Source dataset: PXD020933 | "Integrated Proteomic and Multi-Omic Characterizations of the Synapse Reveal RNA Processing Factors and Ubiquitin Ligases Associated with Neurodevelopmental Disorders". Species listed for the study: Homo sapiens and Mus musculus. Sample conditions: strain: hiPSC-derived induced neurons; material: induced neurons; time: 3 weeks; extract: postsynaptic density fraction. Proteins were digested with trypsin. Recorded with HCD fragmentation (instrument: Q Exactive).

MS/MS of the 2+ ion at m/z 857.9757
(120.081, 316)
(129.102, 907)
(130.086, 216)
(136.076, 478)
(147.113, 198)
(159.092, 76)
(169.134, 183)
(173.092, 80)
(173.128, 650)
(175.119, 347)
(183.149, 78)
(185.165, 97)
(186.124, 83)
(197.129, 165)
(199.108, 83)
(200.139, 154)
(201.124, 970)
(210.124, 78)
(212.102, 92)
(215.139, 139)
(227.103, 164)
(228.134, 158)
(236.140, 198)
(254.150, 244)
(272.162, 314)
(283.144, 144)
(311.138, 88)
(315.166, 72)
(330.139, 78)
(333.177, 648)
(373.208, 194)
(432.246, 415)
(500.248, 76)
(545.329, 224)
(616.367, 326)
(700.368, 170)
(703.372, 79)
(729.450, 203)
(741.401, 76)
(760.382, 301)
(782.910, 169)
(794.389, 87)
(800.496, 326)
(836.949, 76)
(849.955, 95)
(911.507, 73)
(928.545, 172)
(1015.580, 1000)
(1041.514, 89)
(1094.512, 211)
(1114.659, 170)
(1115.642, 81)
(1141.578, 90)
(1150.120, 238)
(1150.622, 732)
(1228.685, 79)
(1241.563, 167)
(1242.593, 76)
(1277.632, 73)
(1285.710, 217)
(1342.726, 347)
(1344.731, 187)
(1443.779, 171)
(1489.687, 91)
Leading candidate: SLATGGNVSQALALVGEK
Probability: 99%
Mods: none
Chemical formula: C73H127N21O26
Precursor mass error: +6.3 ppm
Share of listed intensity explained: 54%
Measured neutral mass: 1713.937 Da
Marked peaks: {"129.102": "y1-H2O", "130.086": "y1-NH3", "147.113": "y1", "173.092": "AT internal", "173.128": "a2", "201.124": "b2", "254.150": "b3-H2O", "272.162": "b3", "315.166": "y3-H2O", "330.139": "TGGN internal", "333.177": "y3", "373.208": "b4", "432.246": "y4", "545.329": "y5", "616.367": "y6", "700.368": "b8", "729.450": "y7", "928.545": "y9", "1015.580": "y10", "1228.685": "y12", "1285.710": "y13", "1342.726": "y14", "1443.779": "y15"}